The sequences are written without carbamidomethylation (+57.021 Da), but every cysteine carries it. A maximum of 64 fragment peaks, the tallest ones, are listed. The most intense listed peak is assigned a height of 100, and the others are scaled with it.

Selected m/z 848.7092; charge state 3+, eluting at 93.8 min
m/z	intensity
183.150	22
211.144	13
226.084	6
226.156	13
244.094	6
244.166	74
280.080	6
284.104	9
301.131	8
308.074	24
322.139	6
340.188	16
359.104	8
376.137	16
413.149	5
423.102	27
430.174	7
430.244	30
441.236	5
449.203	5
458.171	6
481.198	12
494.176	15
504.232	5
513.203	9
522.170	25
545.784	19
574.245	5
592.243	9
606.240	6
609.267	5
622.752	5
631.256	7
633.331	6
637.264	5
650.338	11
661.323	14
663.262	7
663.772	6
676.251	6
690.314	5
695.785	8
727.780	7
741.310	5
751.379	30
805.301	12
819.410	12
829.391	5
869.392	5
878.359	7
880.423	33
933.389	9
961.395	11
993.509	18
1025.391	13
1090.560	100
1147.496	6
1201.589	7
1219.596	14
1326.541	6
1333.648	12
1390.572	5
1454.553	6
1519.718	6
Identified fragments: 244.166 y2, 430.244 y3, 650.338 y5, 751.379 y6, 880.423 y7, 993.509 y8, 1090.560 y9, 545.784 y9^2, 1219.596 y10, 1333.648 y11, 1519.718 y12, 308.074 b2, 423.102 b3, 522.170 b4, 878.359 b7, 1025.391 b8, 513.203 b8^2, 606.240 b9^2, 663.262 b10^2, 1454.553 b11, 727.780 b11^2, 226.156 y2-H2O, 1201.589 y10-H2O, 359.104 b3-CH4SO, 458.171 b4-CH4SO, 961.395 b8-CH4SO, 280.080 a2, 494.176 a4, 183.150 internal PL-CO, 211.144 internal PL, 226.084 internal NE-H2O, 244.094 internal NE, 301.131 internal WN, 322.139 internal TGY, 340.188 internal EPL, 376.137 internal PMM(+15.99), 430.174 internal WNE, 441.236 internal PLET, 504.232 internal KPMM(+15.99), 661.323 internal PLETGY, 805.301 internal PMM(+15.99)WNE
Match: M(+15.99)CDVKPMM(+15.99)WNEPLETGYWPK
Conf.: good, 95%
Not ruled out: M(+15.99)CDVKPM(+15.99)MWNEPLETGYWPK [speculative, 5%]
Localization is not certain.
PTMs: oxidation on M1 and oxidation on M8
Chemical formula: C113H166N26O33S4
Calculated mass: 2543.0993 Da
Precursor mass error: +2.5 ppm
Observed mass: 2543.106 Da
Order not fixed by the main ion series: M1-C2, K5-M7, G16-Y17, P19-K20

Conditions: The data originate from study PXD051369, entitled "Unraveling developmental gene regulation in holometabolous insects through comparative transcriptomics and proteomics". The analysed material came from Bombyx mori. The sample: material: whole animal; time: pupa, day 3 post-pupation; stage: pupa. Enzyme: trypsin. Tandem mass spectra were obtained on Orbitrap Exploris 480 by means of HCD fragmentation.